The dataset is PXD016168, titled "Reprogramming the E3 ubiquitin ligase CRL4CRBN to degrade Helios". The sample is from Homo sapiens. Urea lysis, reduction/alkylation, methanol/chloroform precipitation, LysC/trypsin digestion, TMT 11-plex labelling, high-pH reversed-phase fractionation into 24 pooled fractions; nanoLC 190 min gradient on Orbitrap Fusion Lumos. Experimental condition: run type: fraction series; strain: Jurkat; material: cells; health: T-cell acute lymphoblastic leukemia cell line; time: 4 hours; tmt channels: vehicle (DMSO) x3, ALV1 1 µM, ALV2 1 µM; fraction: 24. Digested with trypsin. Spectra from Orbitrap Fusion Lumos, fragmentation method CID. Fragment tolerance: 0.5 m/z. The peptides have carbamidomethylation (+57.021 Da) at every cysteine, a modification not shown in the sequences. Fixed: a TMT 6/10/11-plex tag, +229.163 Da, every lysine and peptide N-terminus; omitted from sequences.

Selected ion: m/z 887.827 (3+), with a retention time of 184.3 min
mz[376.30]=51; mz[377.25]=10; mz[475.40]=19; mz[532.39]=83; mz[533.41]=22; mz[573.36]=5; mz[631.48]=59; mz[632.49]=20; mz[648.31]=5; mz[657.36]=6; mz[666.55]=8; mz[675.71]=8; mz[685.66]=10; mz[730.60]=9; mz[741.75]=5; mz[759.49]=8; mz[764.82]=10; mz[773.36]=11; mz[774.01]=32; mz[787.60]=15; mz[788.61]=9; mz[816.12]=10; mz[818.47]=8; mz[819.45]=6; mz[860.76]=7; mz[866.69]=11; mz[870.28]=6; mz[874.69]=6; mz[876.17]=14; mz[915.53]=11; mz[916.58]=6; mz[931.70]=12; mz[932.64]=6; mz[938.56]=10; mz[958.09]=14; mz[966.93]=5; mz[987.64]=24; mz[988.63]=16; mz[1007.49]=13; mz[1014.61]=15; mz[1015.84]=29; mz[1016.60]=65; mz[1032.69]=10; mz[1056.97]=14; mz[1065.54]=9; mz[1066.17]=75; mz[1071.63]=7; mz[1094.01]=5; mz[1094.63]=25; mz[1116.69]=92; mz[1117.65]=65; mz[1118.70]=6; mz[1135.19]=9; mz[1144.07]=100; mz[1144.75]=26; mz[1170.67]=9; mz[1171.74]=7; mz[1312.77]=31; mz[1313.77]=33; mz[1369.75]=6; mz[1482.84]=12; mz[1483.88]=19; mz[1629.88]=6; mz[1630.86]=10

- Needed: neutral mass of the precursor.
  2660.459 Da [(m/z − 1.00728) × 3].

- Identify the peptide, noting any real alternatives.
  - VIMGEEVEPVGLM(+15.99)TGSGVVGVK, confident, 99%

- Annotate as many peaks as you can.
  y1	376.30
y1 isotope	377.25
y2	475.40
y3	532.39
y3 isotope	533.41
b3	573.36
y4	631.48
y4 isotope	632.49
y12-18^2	666.55
y12^2	675.71
b11^2	685.66
y5	730.60
b5	759.49
y14^2	773.36
y6	787.60
y6 isotope	788.61
y7	874.69
y8	931.70
y8 isotope	932.64
b7	987.64
b7 isotope	988.63
y9-18	1014.61
y9	1032.69
b19^2	1065.54
b20^2	1094.01
b8	1116.69
b8 isotope	1117.65
b21^2	1144.07
b10	1312.77
b11	1369.75
b12	1482.84
b13	1629.88

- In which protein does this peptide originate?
  Multifunctional protein CAD (CAD, P27708), residues 1241 to 1262.